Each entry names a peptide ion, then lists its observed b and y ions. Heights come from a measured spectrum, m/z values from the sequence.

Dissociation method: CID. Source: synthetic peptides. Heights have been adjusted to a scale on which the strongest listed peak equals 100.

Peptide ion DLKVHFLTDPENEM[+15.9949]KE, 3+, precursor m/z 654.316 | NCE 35
212.099 2 y_3^2
229.118 5 b_2
276.155 7 y_2
297.174 1 b_5^2
333.642 2 y_5^2
357.213 16 b_3
370.708 9 b_6^2
398.163 3 y_6^2
423.191 11 y_3
427.250 13 b_7^2
446.689 63 y_7^2
456.282 8 b_4
477.774 31 b_8^2
504.203 25 y_8^2
535.287 94 b_9^2
552.233 11 y_4
554.727 26 y_9^2
583.814 11 b_10^2
593.341 24 b_5
611.269 16 y_10^2
666.276 13 y_5
684.803 16 y_11^2
705.357 7 b_12^2
740.409 19 b_6
753.332 15 y_12^2
769.878 20 b_13^2
795.319 9 y_6
802.867 30 y_13^2
843.396 23 b_14^2
853.493 12 b_7
866.914 21 y_14^2
892.372 100 y_7
907.443 24 b_15^2
923.456 5 y_15^2
954.541 9 b_8
1007.399 22 y_8
1069.568 29 b_9
1108.446 30 y_9
1221.530 3 y_10
1368.599 1 y_11

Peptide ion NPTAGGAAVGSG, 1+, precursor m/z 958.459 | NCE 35
384.188 1 b_4
441.209 2 b_5
498.231 2 b_6
569.268 17 b_7
575.278 8 y_8
640.305 38 b_8
646.315 9 y_9
739.373 100 b_9
747.363 7 y_10
796.395 25 b_10
844.416 17 y_11
883.427 36 b_11

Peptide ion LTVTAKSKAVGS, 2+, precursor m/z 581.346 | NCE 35
215.139 23 b_2
262.140 5 y_3
314.207 2 b_3
333.177 4 y_4
338.703 4 y_7^2
351.213 10 b_7^2
374.222 5 y_8^2
415.255 21 b_4
424.745 44 y_9^2
450.779 27 b_9^2
461.272 13 y_5
474.280 100 y_10^2
486.292 33 b_5
500.314 48 b_10^2
524.803 66 y_11^2
528.824 28 b_11^2
548.304 51 y_6
614.387 6 b_6
676.399 60 y_7
701.419 11 b_7
747.436 60 y_8
829.514 18 b_8
848.484 91 y_9
900.551 30 b_9
947.552 41 y_10
999.620 13 b_10
1048.600 1 y_11

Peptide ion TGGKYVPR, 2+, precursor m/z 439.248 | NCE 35
159.076 3 b_2
175.119 6 y_1
216.098 2 b_3
254.132 1 b_5^2
272.172 22 y_2
331.703 10 y_5^2
344.193 8 b_4
360.214 27 y_6^2
371.240 30 y_3
388.724 35 y_7^2
507.256 10 b_5
534.303 100 y_4
606.325 12 b_6
662.398 4 y_5
703.377 1 b_7
719.420 7 y_6
776.441 1 y_7